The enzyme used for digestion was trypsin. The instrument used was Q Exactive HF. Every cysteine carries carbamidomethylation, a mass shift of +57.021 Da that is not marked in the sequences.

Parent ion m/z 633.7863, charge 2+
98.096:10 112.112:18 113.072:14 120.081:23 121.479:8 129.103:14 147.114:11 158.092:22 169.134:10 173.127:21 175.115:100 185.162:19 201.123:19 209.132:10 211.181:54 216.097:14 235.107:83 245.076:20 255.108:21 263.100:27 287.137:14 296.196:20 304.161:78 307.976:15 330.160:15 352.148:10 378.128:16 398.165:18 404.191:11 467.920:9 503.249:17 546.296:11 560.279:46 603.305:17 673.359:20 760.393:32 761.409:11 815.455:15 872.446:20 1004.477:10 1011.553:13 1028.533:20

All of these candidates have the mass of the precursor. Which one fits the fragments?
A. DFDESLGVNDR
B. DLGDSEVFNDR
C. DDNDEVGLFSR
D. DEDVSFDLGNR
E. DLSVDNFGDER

Answer: A

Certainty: 0.99
Ions assigned:
120.081  Imm-F
158.092  y1-NH3
235.107  a2
263.100  b2
378.128  b3
404.191  y3
503.249  y4
560.279  y5
673.359  y6
760.393  y7
1004.477  y9